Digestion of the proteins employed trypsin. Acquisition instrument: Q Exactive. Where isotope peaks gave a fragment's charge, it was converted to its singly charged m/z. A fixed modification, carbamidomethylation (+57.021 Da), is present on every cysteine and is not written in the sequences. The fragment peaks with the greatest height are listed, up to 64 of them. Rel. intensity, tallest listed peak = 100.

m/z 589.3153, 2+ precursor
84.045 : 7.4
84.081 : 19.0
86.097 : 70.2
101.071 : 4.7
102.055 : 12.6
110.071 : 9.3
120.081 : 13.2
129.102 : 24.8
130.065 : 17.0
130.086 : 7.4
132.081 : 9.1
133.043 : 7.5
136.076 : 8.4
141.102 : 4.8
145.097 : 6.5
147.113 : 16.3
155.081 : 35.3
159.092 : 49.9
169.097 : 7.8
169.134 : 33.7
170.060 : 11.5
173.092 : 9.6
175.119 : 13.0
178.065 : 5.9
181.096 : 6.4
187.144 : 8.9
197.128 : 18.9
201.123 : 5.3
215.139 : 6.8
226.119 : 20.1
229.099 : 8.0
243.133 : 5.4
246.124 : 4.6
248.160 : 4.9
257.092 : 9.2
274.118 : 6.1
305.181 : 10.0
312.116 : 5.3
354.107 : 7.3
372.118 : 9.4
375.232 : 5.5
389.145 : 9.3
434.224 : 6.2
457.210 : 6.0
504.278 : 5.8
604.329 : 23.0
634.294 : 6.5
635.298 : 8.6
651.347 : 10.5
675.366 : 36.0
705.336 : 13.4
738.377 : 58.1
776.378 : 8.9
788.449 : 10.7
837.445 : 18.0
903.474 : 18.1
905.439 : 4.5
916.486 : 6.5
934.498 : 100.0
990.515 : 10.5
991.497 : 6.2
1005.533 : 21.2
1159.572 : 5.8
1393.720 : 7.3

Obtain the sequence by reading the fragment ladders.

Precursor at m/z 589.3153 and 2+, hence neutral mass 1176.616 Da.

Stepping through the y ions from the C-terminus, beginning from water plus a proton (19.018):
y1 175.119: +156.101 = R
y3 375.232: +200.113 = perhaps L/I + S, or T + V (order unknown)
y4 504.278: +129.046 = E
y5 651.347: +147.069 = F
y6 738.377: +87.030 = S
y7 837.445: +99.068 = V
y8 934.498: +97.053 = P
y9 1005.533: +71.035 = A
Difference between MH+ and the last y ion: 172.09 = perhaps A + T (order unknown)

These steps get as far as [172.09 Da]APVSFE[200.113 Da]R, leaving the gaps open.

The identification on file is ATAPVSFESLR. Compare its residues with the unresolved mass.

AT weighs 172.085, for the gap of 172.09.
SL weighs 200.116, for the gap of 200.113.
Whole peptide: calculated 1176.614 Da, measured 1176.616.

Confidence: 99%
Labelled peaks:
ion	m/z
imm. E-H2O	84.045
imm. L/I	86.097
imm. E	102.055
imm. F	120.081
int. AP-CO	141.102
a2+	145.097
b2-H2O+	155.081
int. AP	169.097
int. PV-CO	169.134
b2+	173.092
y1+	175.119
int. PV	197.128
int. SL	201.123
b3-H2O+	226.119
y3+	375.232
y4+	504.278
y5+	651.347
y6+	738.377
y7+	837.445
y8-H2O+	916.486
y8+	934.498
y9+	1005.533